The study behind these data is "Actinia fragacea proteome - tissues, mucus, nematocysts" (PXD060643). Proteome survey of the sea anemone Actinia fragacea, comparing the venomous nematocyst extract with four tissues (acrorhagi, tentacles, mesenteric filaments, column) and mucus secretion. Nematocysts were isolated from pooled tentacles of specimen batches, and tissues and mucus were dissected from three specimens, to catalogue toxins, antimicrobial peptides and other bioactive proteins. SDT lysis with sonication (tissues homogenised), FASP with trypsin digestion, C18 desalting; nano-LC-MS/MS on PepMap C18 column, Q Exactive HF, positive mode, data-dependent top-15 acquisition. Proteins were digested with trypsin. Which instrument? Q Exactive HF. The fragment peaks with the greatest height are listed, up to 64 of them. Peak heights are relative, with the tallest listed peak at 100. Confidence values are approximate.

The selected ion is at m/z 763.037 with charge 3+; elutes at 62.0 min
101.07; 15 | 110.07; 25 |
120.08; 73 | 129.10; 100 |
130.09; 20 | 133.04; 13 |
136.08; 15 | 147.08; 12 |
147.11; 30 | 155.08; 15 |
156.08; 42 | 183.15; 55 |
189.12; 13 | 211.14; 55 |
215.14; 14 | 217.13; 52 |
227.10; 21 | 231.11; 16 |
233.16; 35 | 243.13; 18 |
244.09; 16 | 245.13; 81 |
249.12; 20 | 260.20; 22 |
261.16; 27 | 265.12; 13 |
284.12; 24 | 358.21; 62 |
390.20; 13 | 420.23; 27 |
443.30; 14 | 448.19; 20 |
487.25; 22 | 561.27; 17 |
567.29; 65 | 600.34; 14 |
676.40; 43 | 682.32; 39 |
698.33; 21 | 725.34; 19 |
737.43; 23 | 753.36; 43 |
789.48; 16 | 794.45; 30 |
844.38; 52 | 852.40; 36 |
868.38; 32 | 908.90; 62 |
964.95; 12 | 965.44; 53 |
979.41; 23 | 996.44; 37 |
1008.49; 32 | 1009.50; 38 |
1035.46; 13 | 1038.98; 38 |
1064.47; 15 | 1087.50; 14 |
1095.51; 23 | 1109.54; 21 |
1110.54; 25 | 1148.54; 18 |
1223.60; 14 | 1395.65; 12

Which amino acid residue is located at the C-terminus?
Lysine (K).

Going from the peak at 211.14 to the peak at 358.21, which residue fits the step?
That is a gap of 147.07, so it matches phenylalanine (F) (residue mass 147.07).

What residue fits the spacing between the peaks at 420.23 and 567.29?
The distance between the peaks is 147.06, which fits the residue mass of phenylalanine (F), 147.07.

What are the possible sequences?
LPFIEYEGDKVQDAN[Deamidated]FC[Carbamidomethyl]IK
Certainty: firm

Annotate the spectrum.
101.07 (immonium Q), 120.08 (immonium F), 129.10 (y1-H2O), 130.09 (y1-NH3), 133.04 (immonium C(cam)), 136.08 (immonium Y), 147.11 (y1), 183.15 (a2), 211.14 (b2), 215.14 (int. IE-CO), 217.13 (int. PF-CO), 233.16 (int. FI-CO), 243.13 (int. IE), 244.09 (int. QD), 245.13 (int. PF), 260.20 (y2), 261.16 (int. FI), 358.21 (b3), 390.20 (int. FIE), 420.23 (y3), 487.25 (int. PFIE), 567.29 (y4), 600.34 (b5), 682.32 (y5), 698.33 (y12 2+), 725.34 (y18 3+), 753.36 (y6), 844.38 (y14 2+), 868.38 (y7), 908.90 (y15 2+), 965.44 (y16 2+), 979.41 (y8-NH3), 996.44 (y8), 1038.98 (y17 2+), 1087.50 (y18 2+), 1095.51 (y9), 1223.60 (y10), 1395.65 (y12)